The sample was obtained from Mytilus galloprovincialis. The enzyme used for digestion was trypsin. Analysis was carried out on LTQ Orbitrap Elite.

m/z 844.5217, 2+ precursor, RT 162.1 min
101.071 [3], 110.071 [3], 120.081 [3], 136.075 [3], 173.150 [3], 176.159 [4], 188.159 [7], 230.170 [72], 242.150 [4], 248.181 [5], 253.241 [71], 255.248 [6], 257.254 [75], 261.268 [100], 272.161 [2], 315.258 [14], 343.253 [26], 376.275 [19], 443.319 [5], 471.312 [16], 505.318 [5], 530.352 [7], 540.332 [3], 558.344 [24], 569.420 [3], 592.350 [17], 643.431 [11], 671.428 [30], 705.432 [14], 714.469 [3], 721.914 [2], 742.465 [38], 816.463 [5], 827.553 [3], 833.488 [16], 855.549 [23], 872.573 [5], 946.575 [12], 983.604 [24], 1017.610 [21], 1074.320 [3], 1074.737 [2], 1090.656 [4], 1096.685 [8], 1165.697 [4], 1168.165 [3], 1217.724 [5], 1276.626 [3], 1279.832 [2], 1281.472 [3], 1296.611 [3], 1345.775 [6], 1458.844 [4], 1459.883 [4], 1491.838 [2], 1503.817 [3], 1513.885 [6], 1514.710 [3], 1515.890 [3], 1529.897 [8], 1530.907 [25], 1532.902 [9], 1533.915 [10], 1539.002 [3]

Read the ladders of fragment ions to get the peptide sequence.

Precursor m/z = 844.5217, charge = 2+, neutral mass = 1687.029 Da.

y ladder, starting at 19.018 for water plus a proton, read from the C-terminus:
y1 376.275: +357.257 = K(+229.16)
y2 505.318: +129.043 = E
y3 592.350: +87.032 = S
y4 705.432: +113.082 = L/I
y5 833.488: +128.056 = Q
y6 946.575: +113.087 = L/I
y7 1017.610: +71.035 = A
y9 1217.724: +200.114 = a gap (could be L/I + S, or T + V, in either order)
y10 1345.775: +128.051 = Q
Going from the last y ion to the whole peptide (MH+): 342.26 = L/I with the terminal +229.16

b series, N-terminal residue first, counted from a proton (1.007):
b1 343.253: +342.246 = L/I with the terminal +229.16
b2 471.312: +128.059 = Q
b3 558.344: +87.032 = S
b4 671.428: +113.084 = L/I
b5 742.465: +71.037 = A
b6 855.549: +113.084 = L/I
b7 983.604: +128.055 = Q
b8 1096.685: +113.081 = L/I
End of the b ladder to MH+ - H2O: 573.34 = unidentified residues

Result: [TMT6plex]-LQSLALQLSEK[TMT6plex], 1687.029 Da (calculated). Telling L from I takes more than these masses.

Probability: 99%
Labelled peaks:
376.275	y(1)+ +K[TMT6plex]
505.318	y(2)+ +E
592.350	y(3)+ +S
705.432	y(4)+ +L
833.488	y(5)+ +Q
946.575	y(6)+ +L
1017.610	y(7)+ +A
1217.724	y(9)+ +SL
1345.775	y(10)+ +Q
343.253	b(1)+ +[TMT6plex]-L
471.312	b(2)+ +Q
558.344	b(3)+ +S
671.428	b(4)+ +L
742.465	b(5)+ +A
855.549	b(6)+ +L
983.604	b(7)+ +Q
1096.685	b(8)+ +L
816.463	y(5)-NH3+
540.332	b(3)-H2O+
315.258	a(1)+
443.319	a(2)+
530.352	a(3)+
643.431	a(4)+
714.469	a(5)+
827.553	a(6)+
242.150	internal LQ
272.161	internal SLA
101.071	Imm-Q
230.170	cleaved tag